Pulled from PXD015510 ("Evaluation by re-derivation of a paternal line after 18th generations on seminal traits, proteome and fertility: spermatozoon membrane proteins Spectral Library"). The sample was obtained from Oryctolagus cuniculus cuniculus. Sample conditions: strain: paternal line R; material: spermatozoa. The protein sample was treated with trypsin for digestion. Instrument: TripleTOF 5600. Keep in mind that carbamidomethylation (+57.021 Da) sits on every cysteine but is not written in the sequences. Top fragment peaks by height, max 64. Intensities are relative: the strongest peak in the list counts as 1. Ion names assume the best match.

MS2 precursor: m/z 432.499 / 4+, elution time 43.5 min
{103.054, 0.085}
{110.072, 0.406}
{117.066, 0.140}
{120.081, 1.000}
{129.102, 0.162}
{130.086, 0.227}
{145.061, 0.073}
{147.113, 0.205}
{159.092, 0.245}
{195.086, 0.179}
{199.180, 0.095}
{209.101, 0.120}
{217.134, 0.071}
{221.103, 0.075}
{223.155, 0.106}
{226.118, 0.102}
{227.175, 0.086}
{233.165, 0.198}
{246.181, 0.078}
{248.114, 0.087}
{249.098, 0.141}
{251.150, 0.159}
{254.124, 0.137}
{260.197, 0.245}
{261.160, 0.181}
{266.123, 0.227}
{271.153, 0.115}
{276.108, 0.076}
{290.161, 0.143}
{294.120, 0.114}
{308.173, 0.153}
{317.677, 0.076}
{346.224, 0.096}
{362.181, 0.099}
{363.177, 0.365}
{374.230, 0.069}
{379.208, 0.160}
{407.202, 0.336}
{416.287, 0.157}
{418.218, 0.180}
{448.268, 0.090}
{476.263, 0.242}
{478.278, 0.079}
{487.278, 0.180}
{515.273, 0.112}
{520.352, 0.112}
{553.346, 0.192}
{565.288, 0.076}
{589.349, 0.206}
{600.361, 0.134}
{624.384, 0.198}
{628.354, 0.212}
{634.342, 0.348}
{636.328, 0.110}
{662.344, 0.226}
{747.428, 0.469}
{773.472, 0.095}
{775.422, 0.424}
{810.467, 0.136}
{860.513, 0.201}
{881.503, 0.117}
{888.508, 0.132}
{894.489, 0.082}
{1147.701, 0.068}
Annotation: imm(H) at 110.072 | int(PQH) at 363.177 | imm(W) at 159.092 | int(PQHL) at 476.263 | int(AHG) at 266.123 | y_1-17 at 130.086 | int(PQHLL) at 589.349 | y_1 at 147.113 | y_6 at 624.384 | y_5 at 553.346 | y_1-18 at 129.102 | int(QHL) at 379.208 | y_4 at 416.287 | int(HGL) at 308.173 | a_2 at 117.066 | y_7 at 810.467 | y_8 at 881.503 | y_2 at 246.181 | b_2 at 145.061
Proposed sequence: GSPQHLLLAWAHGLVK
Posterior probability: 99%
Mods: none
Bond coverage: 8 of 15
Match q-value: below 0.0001